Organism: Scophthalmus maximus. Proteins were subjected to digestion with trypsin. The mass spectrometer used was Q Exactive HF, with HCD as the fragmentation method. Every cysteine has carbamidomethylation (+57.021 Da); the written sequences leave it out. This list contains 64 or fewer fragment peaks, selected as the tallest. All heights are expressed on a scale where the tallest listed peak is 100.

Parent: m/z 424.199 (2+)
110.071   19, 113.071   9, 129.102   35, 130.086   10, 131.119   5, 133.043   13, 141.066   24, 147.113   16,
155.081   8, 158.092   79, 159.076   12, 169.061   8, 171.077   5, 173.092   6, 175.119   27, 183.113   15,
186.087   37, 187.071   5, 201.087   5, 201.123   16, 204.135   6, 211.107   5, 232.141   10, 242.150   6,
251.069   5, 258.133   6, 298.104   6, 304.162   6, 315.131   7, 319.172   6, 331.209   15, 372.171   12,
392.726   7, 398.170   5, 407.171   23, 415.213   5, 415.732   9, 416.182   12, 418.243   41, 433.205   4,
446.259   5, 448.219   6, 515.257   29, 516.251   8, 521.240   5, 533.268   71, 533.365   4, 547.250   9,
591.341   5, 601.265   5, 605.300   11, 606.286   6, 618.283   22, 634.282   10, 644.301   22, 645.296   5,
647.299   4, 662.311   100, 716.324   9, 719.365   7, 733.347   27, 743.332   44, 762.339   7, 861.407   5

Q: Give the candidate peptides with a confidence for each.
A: {"NAEDSGVR": "high"}

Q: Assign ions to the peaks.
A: 175.119 = y1+, 331.209 = y3+, 418.243 = y4+, 533.268 = y5+, 662.311 = y6+, 733.347 = y7+, 186.087 = b2+, 315.131 = b3+, 515.257 = y5-H2O+, 258.133 = y5-H2O++, 644.301 = y6-H2O+, 716.324 = y7-NH3+, 169.061 = b2-NH3+, 298.104 = b3-NH3+, 158.092 = a2+, 173.092 = int. AE-CO, 201.087 = int. AE